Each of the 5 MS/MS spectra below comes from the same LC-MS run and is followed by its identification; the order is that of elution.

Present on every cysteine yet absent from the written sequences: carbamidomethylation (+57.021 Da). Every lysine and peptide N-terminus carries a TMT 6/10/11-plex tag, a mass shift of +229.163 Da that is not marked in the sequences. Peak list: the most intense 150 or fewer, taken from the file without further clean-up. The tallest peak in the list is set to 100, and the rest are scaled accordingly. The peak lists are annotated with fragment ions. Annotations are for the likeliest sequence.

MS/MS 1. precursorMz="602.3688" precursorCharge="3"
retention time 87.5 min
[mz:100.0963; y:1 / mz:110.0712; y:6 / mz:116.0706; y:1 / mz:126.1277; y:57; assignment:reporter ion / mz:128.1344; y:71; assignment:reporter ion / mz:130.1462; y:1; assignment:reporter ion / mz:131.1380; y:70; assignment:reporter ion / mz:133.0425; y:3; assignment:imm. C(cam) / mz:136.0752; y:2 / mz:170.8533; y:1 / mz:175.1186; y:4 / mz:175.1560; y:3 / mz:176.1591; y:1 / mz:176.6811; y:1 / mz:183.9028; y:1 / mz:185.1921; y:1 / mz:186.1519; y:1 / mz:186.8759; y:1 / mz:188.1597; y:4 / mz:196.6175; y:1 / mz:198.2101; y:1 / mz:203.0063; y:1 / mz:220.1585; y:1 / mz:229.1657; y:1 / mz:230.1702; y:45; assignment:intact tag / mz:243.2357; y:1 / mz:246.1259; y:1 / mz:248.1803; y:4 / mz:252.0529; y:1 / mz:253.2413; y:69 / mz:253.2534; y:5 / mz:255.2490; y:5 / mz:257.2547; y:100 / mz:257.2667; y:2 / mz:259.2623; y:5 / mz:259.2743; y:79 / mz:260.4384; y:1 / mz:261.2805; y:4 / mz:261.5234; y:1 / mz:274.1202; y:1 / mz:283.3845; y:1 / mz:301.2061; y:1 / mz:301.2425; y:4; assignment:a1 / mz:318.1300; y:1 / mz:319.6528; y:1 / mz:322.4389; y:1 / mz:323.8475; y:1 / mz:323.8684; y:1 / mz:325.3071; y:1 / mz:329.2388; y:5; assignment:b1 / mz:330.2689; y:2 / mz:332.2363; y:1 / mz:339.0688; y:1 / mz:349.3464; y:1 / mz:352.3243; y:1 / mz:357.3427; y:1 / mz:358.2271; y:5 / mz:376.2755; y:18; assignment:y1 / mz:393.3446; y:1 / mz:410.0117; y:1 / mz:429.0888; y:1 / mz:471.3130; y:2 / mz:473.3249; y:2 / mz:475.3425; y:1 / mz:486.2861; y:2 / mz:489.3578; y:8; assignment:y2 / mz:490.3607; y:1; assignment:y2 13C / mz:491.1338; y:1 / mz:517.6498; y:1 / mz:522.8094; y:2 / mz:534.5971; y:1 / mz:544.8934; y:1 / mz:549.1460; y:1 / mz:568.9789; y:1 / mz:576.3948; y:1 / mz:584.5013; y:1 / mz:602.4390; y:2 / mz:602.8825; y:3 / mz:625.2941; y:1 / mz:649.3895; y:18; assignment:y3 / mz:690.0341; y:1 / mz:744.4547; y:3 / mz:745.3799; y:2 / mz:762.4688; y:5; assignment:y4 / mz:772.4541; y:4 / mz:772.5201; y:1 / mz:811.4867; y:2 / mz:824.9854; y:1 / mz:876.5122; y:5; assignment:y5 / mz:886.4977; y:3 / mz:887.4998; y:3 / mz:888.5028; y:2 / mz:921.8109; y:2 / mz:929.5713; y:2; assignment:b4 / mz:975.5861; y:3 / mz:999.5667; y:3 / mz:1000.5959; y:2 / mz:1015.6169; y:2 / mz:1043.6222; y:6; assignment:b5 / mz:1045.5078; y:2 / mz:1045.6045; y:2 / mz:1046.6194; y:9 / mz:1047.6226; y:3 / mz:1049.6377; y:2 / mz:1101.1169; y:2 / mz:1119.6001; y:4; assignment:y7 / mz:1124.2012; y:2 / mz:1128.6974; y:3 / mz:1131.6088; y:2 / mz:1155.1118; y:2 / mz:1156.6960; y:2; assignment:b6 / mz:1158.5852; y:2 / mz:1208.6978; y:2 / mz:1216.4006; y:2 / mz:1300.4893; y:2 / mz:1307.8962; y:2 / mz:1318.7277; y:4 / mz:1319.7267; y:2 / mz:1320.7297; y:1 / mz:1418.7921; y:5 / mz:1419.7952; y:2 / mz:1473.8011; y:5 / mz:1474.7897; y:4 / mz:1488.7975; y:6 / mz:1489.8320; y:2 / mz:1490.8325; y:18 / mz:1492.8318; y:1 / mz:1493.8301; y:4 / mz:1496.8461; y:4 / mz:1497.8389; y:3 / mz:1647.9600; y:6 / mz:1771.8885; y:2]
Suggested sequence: VKNENICIK, probability 0.90
Mods: only the fixed ones
Taxon: Mytilus galloprovincialis

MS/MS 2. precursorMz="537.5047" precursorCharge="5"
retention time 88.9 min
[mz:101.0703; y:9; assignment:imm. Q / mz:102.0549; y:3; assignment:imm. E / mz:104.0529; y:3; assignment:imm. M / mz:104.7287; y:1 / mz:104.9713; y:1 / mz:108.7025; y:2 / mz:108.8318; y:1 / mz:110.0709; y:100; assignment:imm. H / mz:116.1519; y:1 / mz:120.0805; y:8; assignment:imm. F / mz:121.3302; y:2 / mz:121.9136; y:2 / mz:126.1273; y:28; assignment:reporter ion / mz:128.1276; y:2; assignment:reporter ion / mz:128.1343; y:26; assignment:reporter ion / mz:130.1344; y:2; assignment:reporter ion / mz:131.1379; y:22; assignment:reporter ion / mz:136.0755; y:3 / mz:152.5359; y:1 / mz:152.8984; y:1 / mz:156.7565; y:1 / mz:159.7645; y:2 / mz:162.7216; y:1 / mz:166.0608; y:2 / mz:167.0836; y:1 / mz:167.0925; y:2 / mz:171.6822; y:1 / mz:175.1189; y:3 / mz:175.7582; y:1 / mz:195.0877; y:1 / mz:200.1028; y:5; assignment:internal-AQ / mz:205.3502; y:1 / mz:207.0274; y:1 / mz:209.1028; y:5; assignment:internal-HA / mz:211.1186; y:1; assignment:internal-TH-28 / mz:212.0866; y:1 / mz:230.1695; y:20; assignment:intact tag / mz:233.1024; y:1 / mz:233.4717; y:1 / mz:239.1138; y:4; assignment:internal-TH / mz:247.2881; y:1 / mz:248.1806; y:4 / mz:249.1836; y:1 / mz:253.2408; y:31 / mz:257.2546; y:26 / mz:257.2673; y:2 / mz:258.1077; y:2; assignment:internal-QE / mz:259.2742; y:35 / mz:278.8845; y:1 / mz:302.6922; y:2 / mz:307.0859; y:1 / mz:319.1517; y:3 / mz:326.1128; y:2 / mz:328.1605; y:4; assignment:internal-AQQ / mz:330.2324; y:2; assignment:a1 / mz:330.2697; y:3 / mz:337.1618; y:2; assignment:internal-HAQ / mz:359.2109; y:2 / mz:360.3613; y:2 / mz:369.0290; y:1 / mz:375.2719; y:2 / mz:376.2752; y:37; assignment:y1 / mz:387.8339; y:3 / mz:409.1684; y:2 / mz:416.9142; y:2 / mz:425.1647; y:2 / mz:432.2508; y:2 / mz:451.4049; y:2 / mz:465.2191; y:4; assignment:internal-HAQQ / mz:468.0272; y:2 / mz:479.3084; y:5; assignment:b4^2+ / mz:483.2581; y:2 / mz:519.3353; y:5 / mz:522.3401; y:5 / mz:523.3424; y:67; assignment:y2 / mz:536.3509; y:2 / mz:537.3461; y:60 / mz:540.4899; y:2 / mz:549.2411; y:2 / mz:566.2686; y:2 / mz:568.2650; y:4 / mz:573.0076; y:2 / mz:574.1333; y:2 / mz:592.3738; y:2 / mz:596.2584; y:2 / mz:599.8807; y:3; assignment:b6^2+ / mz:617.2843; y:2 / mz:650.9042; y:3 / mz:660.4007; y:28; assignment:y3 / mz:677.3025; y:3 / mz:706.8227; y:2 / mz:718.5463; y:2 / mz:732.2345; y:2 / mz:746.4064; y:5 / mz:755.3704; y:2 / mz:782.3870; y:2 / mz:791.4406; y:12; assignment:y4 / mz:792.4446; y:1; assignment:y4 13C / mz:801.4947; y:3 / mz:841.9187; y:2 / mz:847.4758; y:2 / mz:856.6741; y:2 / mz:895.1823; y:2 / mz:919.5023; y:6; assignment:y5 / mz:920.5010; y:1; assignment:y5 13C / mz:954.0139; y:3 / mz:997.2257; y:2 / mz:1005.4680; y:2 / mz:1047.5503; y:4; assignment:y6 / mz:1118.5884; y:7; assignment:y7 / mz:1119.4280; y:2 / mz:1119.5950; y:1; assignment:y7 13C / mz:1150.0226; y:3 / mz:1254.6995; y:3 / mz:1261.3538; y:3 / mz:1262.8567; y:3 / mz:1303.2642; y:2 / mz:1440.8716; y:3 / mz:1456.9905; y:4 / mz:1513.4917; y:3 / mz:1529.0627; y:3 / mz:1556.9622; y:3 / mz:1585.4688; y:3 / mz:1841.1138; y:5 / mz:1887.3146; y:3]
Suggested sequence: QKLELQETHAQQMHFK, probability 0.99
Mods: only the fixed ones
Taxon: Mytilus galloprovincialis

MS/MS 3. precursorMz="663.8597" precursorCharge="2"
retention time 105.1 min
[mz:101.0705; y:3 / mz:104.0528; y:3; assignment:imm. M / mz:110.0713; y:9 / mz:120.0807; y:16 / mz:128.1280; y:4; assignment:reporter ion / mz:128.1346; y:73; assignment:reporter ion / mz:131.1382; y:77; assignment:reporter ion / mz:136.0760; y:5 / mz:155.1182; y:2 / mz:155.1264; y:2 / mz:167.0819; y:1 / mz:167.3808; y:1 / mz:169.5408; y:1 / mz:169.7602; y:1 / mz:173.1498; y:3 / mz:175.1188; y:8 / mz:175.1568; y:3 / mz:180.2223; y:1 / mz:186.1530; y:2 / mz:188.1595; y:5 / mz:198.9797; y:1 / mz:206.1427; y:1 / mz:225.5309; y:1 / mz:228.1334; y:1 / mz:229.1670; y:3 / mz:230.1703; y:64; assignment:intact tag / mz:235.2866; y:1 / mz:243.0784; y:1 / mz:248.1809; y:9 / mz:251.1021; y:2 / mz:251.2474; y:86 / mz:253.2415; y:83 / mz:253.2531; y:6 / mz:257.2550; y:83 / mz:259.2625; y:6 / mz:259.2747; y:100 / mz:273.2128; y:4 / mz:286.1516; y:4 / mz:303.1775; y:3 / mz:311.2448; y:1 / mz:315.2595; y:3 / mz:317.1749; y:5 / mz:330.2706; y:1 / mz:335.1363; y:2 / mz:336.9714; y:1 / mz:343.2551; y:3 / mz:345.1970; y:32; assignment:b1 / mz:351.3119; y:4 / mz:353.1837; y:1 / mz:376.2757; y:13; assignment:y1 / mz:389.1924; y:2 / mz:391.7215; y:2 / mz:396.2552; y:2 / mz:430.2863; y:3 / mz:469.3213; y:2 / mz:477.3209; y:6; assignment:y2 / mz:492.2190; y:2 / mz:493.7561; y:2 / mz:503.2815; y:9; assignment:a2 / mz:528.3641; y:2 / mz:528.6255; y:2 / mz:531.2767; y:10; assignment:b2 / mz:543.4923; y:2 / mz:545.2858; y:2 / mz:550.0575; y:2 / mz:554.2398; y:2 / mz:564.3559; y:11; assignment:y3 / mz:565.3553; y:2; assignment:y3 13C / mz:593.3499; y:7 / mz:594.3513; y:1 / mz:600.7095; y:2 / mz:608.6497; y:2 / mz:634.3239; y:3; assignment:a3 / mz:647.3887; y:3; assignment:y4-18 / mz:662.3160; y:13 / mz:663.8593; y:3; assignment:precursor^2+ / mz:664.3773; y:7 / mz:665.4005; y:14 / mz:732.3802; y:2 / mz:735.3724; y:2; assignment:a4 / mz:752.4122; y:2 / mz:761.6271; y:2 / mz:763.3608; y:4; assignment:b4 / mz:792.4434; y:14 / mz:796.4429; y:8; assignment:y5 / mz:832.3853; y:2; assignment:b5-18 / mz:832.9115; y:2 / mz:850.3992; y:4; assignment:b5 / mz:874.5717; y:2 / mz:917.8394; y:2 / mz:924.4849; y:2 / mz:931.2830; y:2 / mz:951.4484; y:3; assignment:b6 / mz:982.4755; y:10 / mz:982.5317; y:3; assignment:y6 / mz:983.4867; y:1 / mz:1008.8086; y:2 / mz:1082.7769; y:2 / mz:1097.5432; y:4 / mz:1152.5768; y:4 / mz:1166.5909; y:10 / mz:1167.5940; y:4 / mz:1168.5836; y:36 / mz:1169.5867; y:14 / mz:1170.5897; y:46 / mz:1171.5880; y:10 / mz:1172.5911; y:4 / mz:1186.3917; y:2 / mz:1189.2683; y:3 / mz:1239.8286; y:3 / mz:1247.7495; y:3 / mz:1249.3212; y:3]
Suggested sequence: DWMTSTK, probability 0.90
Mods: only the fixed ones
Taxon: Mytilus galloprovincialis

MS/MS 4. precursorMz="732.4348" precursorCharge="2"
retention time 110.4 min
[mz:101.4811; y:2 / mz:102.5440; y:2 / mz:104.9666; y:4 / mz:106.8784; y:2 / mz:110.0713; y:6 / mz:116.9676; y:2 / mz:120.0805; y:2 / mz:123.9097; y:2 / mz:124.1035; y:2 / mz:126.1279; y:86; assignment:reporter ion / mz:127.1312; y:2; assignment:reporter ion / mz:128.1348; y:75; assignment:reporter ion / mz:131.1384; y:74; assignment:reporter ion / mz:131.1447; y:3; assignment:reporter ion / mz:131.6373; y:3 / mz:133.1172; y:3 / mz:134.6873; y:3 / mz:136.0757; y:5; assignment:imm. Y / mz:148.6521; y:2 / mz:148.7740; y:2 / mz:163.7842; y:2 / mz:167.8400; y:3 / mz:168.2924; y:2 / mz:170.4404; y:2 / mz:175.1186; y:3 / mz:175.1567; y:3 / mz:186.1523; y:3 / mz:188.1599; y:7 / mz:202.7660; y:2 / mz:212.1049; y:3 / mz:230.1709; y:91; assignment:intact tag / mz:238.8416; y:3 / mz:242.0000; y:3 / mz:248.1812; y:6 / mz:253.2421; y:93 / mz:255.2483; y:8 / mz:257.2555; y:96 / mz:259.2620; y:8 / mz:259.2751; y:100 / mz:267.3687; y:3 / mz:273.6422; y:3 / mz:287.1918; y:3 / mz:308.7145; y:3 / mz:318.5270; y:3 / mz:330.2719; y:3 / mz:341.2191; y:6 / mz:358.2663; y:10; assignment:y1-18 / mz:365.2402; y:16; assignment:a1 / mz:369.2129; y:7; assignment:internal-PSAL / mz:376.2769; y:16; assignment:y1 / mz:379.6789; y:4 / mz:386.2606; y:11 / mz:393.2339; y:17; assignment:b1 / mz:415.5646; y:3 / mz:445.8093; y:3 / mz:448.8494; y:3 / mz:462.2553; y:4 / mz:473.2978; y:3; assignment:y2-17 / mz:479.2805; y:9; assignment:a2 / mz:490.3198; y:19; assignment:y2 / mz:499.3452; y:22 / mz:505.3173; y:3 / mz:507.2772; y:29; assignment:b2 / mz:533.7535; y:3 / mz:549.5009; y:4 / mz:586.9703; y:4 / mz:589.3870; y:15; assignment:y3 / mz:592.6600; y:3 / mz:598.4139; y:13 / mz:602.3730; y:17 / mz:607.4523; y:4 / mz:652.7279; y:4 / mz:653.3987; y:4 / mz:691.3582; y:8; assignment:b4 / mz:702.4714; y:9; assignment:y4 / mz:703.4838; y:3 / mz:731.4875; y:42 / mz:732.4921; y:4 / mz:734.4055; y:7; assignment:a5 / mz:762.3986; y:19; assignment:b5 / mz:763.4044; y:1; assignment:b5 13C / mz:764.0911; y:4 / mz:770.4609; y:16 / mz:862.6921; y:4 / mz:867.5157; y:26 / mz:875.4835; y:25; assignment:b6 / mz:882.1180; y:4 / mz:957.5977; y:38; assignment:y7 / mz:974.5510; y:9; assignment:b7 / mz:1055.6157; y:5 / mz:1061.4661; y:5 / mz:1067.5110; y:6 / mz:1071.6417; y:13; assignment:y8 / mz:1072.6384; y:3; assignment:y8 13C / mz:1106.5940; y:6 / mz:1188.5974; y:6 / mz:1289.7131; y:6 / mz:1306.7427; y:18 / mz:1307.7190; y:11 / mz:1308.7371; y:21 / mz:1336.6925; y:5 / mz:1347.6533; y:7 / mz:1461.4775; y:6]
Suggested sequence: YNPSALVNK, probability 0.99
Mods: only the fixed ones
Taxon: Mytilus galloprovincialis

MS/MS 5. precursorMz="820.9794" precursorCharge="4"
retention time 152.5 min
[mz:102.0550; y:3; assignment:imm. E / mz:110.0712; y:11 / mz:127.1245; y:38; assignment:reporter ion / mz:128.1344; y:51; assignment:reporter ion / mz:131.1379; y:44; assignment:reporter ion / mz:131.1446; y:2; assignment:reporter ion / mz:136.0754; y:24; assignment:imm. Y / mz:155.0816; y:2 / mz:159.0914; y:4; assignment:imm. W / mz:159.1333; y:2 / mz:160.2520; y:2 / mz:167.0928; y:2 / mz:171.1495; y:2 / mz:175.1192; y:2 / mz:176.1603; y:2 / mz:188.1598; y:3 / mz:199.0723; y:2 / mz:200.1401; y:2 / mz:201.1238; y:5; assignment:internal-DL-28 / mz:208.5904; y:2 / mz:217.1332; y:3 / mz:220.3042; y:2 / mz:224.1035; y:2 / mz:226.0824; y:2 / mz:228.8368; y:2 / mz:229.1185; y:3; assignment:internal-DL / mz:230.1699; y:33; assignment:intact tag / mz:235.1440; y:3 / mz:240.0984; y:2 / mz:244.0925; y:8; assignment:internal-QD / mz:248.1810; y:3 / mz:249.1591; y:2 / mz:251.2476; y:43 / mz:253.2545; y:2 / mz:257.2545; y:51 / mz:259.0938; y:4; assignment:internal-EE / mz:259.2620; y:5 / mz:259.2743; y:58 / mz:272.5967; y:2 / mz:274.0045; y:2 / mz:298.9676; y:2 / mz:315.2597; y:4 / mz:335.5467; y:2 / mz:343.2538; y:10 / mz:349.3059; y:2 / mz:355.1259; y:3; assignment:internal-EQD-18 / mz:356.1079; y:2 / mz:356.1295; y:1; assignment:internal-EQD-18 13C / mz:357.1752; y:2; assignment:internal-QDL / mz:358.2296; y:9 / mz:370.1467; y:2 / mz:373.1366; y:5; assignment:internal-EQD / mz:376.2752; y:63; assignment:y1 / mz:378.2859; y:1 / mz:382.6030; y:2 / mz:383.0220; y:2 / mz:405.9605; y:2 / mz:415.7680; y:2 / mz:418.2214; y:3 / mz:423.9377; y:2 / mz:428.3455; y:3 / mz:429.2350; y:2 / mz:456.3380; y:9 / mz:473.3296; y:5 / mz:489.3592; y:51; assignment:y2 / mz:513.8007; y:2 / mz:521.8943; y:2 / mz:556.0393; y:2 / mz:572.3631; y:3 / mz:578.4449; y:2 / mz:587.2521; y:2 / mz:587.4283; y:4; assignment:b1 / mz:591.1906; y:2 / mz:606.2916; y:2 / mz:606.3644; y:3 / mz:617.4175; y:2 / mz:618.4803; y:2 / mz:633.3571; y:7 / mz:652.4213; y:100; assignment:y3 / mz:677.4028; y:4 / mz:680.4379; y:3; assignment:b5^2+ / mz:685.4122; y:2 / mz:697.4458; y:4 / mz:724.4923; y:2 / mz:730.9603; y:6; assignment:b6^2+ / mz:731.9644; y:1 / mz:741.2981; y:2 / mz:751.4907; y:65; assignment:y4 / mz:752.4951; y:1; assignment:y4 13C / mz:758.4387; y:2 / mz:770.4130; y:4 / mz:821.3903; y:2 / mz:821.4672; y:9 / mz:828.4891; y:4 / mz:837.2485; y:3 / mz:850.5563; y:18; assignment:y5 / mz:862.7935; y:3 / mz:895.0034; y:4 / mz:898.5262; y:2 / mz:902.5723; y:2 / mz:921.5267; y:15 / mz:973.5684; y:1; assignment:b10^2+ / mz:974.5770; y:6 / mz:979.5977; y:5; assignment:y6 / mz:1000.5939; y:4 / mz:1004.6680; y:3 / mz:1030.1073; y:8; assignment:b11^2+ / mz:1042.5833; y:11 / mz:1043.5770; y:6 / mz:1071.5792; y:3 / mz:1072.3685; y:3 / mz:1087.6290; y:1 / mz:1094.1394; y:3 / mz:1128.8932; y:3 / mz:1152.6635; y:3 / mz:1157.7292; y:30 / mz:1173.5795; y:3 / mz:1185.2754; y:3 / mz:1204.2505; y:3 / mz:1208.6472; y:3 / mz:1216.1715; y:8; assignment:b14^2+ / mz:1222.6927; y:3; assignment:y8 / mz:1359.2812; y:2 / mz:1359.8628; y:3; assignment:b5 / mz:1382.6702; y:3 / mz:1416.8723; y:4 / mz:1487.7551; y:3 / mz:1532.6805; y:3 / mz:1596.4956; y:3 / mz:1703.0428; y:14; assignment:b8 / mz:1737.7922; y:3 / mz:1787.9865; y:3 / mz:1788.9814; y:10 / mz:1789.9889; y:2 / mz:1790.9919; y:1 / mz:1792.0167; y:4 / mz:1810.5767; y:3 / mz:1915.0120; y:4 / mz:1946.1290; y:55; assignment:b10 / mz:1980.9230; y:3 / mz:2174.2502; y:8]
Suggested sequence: KKQTWTLEQDLNEEVVYIK, probability 0.99
Mods: only the fixed ones

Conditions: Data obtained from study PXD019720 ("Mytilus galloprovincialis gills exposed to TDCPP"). The sample is from Mytilus galloprovincialis. Mediterranean mussels were exposed for 7 and 28 days to seawater (control), an acetone solvent control, or 10 µg/L of the flame retardant TDCPP, and their gill proteomes were compared. Gill protein pools from the six treatments were labelled with TMT 6-plex, with one pool per treatment in each of three multiplexed experiments. Each experiment was split into eight high-pH reversed-phase fractions. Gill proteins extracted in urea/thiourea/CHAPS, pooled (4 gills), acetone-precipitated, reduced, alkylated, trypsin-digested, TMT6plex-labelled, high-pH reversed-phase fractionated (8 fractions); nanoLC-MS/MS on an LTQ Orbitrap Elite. The sample: run type: fraction series; material: gills; mixed conditions: control, solvent control (acetone) and TDCPP 10 µg/L at 7 and 28 days; extract: high pH reversed-phase peptide fraction; fraction: fraction 6. Proteolytic enzyme: trypsin. Mass spectrometer: LTQ Orbitrap Elite.